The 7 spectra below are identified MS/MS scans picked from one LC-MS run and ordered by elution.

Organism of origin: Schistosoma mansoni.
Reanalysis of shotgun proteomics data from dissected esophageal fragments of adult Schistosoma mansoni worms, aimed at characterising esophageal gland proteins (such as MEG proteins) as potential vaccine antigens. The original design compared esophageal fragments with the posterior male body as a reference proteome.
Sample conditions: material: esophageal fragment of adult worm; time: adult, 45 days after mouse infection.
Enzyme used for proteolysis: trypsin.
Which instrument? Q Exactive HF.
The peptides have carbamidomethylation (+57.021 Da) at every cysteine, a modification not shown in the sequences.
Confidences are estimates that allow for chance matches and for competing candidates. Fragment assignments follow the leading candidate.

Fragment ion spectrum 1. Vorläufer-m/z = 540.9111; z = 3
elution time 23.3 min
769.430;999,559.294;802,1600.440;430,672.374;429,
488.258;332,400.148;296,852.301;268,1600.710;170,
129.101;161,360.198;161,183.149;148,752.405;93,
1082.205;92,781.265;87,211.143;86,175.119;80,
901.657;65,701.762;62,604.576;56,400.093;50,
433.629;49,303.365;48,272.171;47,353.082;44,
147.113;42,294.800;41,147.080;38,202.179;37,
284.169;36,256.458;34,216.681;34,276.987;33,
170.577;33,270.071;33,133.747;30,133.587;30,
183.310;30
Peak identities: y1 +R at 175.119 | y3 +GQ at 360.198 | y4 +Q at 488.258 | y5 +A at 559.294 | y6 +L at 672.374 | y7 +P at 769.430 | b9 at 781.265 | b10 +A at 852.301 | y7-NH3 at 752.405 | PL-CO internal at 183.149 | PL internal at 211.143
Possible sequences:
1. SGGGM[Oxidation]M[Oxidation]GGNAPLAQGQR	90%
PTMs: oxidation on M5 and oxidation on M6
Molecular formula: C62H105N23O24S2
Theoretical neutral mass: 1619.7144 Da
Neutral mass: 1619.711 Da

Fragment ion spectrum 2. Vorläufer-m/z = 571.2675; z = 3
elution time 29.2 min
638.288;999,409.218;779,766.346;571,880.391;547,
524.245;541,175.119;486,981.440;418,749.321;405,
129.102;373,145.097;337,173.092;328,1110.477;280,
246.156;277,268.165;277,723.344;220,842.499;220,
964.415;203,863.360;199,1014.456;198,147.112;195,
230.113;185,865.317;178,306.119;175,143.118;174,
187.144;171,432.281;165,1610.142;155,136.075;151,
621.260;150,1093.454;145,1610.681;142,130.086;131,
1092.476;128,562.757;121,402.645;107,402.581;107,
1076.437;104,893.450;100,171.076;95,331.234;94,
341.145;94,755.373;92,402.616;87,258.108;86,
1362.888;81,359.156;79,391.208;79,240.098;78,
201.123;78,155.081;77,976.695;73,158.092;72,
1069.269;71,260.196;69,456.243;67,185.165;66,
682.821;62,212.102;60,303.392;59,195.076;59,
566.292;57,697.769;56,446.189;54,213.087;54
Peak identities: y1 +R at 175.119 | y2 +A at 246.156 | y3 +Y at 409.218 | y4 +D at 524.245 | y5 +N at 638.288 | y6 +Q at 766.346 | y7 +N at 880.391 | y8 +T at 981.440 | y9 +E at 1110.477 | b2 +AT at 173.092 | y1-NH3 at 158.092 | y3-H2O at 391.208 | y5-NH3 at 621.260 | y6-NH3 at 749.321 | y7-NH3 at 863.360 | y8-NH3 at 964.415 | y9-H2O at 1092.476 | y9-NH3 at 1093.454 | b2-H2O at 155.081 | b3-H2O at 268.165 | b5-H2O at 456.243 | a2 at 145.097 | IS internal at 201.123 | TQ-H2O internal at 212.102 | TQ internal at 230.113 | QE-H2O internal at 240.098 | QE internal at 258.108 | TQE-H2O internal at 341.145 | TQE internal at 359.156 | STQE internal at 446.189 | imm. Y at 136.075
Possible sequences:
1. ATISTQETNQNDYAR	99%
PTMs: none
Molecular formula: C69H110N22O29
Theoretical neutral mass: 1710.7809 Da
Source protein: DUF3800 domain-containing protein (G4LX23)
Neutral mass: 1710.781 Da

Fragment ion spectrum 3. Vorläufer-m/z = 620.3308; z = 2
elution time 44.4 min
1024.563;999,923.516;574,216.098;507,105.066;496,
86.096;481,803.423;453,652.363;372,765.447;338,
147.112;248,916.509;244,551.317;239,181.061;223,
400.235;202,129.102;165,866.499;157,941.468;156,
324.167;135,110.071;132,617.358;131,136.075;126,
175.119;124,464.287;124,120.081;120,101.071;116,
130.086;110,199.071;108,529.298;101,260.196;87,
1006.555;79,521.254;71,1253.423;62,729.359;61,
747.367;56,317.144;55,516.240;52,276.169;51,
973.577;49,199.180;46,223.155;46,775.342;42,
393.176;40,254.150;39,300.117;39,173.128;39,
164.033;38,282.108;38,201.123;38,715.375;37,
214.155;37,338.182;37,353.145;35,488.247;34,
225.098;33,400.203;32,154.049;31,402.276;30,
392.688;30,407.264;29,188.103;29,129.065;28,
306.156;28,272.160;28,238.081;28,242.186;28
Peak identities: y1 +K at 147.112 | y2 +I at 260.196 | y3 +F at 407.264 | y4 +G at 464.287 | y5 +S at 551.317 | y6 +T at 652.363 | y7 +L at 765.447 | y8 +T at 866.499 | y9 +G at 923.516 | y10 +T at 1024.563 | b2 +SQ at 216.098 | b3 +T at 317.144 | y1-H2O at 129.102 | y1-NH3 at 130.086 | y2-H2O at 242.186 | y10-H2O at 1006.555 | b2-NH3 at 199.071 | b3-NH3 at 300.117 | a2 at 188.103 | GTL-H2O internal at 254.150 | GTL internal at 272.160 | TSGF internal at 393.176 | imm. L/I at 86.096 | imm. Q at 101.071 | imm. F at 120.081
Possible sequences:
1. SQTGTLTSGFIK	99%
PTMs: none
Molecular formula: C54H90N14O19
Theoretical neutral mass: 1238.6507 Da
Source protein: Agenet-like domain-containing protein (A0A3Q0KGB7)
Neutral mass: 1238.647 Da
Probable second peptide in the scan: VSHIADELLSR, charge 2, m/z 620.34; its peaks: y1 at 175.119 | b3 at 324.167 | y5 at 617.358 | y7 at 803.423 | y8 at 916.509

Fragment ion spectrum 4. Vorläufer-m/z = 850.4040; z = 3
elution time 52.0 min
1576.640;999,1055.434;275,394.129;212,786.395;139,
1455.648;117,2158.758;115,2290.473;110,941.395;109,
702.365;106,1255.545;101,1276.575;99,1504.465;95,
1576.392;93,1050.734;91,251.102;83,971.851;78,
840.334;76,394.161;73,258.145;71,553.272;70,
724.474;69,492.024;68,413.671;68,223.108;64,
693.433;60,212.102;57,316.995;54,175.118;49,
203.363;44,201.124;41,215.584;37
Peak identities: y1 +R at 175.118 | y8 at 941.395 | y9 +N at 1055.434 | y11 +SL at 1255.545 | y13 +SL at 1455.648 | b3 +GLS at 258.145
Possible sequences:
1. GLSPNFQVNHSLSLNSDEQSGYR	90%
PTMs: none
Molecular formula: C108H165N33O39
Theoretical neutral mass: 2548.1942 Da
Source protein: Putative mitochondrial import receptor subunit tom40 (G4VRE1)
Neutral mass: 2548.190 Da

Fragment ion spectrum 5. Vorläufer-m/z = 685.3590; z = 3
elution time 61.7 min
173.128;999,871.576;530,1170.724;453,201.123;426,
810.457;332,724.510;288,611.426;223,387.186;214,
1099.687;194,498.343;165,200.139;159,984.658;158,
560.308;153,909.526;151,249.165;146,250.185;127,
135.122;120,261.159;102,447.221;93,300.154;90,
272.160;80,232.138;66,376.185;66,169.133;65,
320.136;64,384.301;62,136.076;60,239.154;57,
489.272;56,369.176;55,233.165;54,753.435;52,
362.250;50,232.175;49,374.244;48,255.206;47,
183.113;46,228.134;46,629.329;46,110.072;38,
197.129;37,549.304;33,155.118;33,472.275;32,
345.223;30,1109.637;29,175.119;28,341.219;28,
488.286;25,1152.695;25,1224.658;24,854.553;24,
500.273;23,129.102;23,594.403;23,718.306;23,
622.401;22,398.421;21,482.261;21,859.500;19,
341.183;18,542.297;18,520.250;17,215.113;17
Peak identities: y1 +R at 175.119 | y7 at 753.435 | y8 +G at 810.457 | y9 +V at 909.526 | y11 +SL at 1109.637 | y12 +D at 1224.658 | b2 +NL at 228.134 | a2 at 200.139 | imm. H at 110.072 | imm. Y at 136.076
Possible sequences:
1. NLPVENYDSLVGGATHVLR	90%
PTMs: none
Molecular formula: C90H144N26O29
Theoretical neutral mass: 2053.0593 Da
Source protein: Uncharacterized protein (A0A5K4FCX7)
Neutral mass: 2053.055 Da

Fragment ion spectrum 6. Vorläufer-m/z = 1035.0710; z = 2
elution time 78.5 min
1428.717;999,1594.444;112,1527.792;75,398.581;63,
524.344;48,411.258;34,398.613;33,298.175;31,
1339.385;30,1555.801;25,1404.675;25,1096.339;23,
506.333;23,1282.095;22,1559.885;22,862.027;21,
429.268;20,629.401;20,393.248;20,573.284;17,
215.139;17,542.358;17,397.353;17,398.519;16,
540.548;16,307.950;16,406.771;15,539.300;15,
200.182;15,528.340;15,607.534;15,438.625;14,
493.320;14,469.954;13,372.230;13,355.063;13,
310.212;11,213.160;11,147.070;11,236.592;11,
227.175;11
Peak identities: y5 at 629.401 | y12 at 1428.717 | y13 +V at 1527.792 | b2 +LL at 227.175 | b4 +TT at 429.268 | b5 +L at 542.358 | b3-H2O at 310.212 | b4-H2O at 411.258 | b5-H2O at 524.344 | LV internal at 213.160 | LT internal at 215.139
Possible sequences:
1. LLTTLVPSDEIEELEVIR	90%
PTMs: none
Molecular formula: C92H157N21O32
Theoretical neutral mass: 2068.1304 Da
Source protein: Spectrin beta chain (A0A3Q0KNV9)
Neutral mass: 2068.127 Da

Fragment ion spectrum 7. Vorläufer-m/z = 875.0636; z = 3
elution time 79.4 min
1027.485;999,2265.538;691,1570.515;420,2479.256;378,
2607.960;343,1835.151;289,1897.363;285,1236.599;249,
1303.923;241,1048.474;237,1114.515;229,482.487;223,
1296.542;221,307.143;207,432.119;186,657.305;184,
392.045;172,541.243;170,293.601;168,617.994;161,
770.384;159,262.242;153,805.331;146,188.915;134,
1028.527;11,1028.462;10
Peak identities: y2 +CK at 307.143 | y4 +SF at 541.243 | y8 at 1027.485 | y9 +S at 1114.515 | b6 at 657.305 | b7 +L at 770.384 | b9 +YD at 1048.474
Possible sequences:
1. TPQCVALYDFNAESPFELSFCK	90%
PTMs: only the fixed ones
Molecular formula: C118H171N27O37S2
Theoretical neutral mass: 2622.1771 Da
Source protein: Sh3-containing grb2-like protein 1 (Endophilin II) (A0A3Q0KKB5)
Neutral mass: 2622.169 Da